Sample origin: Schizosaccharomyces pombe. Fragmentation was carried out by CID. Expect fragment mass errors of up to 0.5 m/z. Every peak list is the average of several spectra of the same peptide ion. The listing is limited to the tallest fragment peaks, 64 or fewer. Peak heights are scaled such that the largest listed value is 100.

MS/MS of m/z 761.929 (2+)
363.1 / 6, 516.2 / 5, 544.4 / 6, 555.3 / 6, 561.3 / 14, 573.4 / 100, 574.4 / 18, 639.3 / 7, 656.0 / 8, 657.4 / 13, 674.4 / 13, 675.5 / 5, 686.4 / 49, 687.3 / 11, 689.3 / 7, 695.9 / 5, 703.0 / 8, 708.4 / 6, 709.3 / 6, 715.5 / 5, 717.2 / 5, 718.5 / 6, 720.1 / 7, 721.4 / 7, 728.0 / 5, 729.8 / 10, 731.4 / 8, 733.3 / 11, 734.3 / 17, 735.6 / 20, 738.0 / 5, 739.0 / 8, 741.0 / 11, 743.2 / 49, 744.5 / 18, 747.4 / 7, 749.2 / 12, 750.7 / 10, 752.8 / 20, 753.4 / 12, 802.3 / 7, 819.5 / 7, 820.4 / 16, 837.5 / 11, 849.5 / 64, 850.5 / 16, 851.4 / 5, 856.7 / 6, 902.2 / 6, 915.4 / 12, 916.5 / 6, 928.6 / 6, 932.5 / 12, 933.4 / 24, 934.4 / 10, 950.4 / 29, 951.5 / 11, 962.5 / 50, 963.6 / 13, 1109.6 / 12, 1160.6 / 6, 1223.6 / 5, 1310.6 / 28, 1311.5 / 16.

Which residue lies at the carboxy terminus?
K (lysine).

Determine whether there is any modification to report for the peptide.
The answer is no.

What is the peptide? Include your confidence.
IVSNFLYIPLTDK
Chance of being right: 99%

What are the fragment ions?
y3 (363.1) | b5-NH3 (544.4) | b5 (561.3) | y5 (573.4) | y5 13C (574.4) | y11²⁺ (656.0) | b6-NH3 (657.4) | b6 (674.4) | b6 13C (675.5) | y6 (686.4) | y6 13C (687.3) | parent-H2O²⁺ (752.8) | b7-H2O (819.5) | b7-NH3 (820.4) | b7 (837.5) | y7 (849.5) | y7 13C (850.5) | b8-H2O (932.5) | b8 (950.4) | b8 13C (951.5) | y8 (962.5) | y8 13C (963.6) | y9 (1109.6) | b10 (1160.6) | y10 (1223.6) | y11 (1310.6) | y11 13C (1311.5)

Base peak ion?
The identity of the m/z 573.4 peak is y5: the last 5 residues (PLTDK), charge 1+.

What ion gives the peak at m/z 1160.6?
That peak, m/z 1160.6, is b10: the first 10 residues (IVSNFLYIPL), charge 1+.

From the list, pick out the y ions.
y3, y5, y6, y7, y8, y9, y10 and y11.